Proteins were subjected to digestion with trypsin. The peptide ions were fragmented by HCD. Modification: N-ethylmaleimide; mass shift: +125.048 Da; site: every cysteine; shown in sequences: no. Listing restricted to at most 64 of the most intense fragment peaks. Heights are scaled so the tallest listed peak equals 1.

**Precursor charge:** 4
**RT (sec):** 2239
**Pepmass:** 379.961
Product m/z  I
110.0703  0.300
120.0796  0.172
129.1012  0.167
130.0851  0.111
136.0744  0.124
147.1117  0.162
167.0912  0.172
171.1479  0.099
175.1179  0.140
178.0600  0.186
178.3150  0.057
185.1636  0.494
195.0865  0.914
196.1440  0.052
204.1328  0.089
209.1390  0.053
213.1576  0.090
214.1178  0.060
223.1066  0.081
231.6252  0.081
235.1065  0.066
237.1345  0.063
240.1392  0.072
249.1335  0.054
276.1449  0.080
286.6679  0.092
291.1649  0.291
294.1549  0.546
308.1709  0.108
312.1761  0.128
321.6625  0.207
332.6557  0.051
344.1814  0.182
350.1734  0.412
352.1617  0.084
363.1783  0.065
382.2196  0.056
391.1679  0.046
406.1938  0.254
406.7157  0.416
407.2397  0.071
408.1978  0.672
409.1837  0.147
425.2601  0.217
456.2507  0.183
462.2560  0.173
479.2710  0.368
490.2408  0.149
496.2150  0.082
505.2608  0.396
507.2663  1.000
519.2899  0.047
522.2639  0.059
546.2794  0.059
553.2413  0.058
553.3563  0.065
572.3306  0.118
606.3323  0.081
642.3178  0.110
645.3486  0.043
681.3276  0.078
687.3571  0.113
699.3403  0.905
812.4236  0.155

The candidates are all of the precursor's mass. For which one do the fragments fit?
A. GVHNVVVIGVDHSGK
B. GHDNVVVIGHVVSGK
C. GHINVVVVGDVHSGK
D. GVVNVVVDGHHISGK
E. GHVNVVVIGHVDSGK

GHVNVVVIGHVDSGK, listed as E. Tally of matched b and y ions: 14 for A, 4 for B, 9 for C, 3 for D and 17 for E.

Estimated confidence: confident
Assignments: 110.0703 [imm H], 129.1012 [y1-18], 130.0851 [y1-17], 147.1117 [y1], 167.0912 [a2], 185.1636 [int(VI-28)], 195.0865 [b2], 204.1328 [y2], 209.1390 [int(HV-28)], 213.1576 [int(VI)], 214.1178 [int(VN)], 237.1345 [int(HV)], 276.1449 [b3-18], 291.1649 [y3], 294.1549 [b3], 308.1709 [int(IGH)], 321.6625 [y6(2+)], 350.1734 [y7(2+)], 352.1617 [int(HVD)], 391.1679 [b4-17], 406.1938 [y4], 406.7157 [y8(2+)], 407.2397 [int(VIGH)], 408.1978 [b4], 409.1837 [int(GHVD)], 456.2507 [y9(2+)], 479.2710 [a5], 490.2408 [b5-17], 505.2608 [y5], 507.2663 [b5], 606.3323 [b6], 642.3178 [y6], 681.3276 [y7-18], 699.3403 [y7], 812.4236 [y8]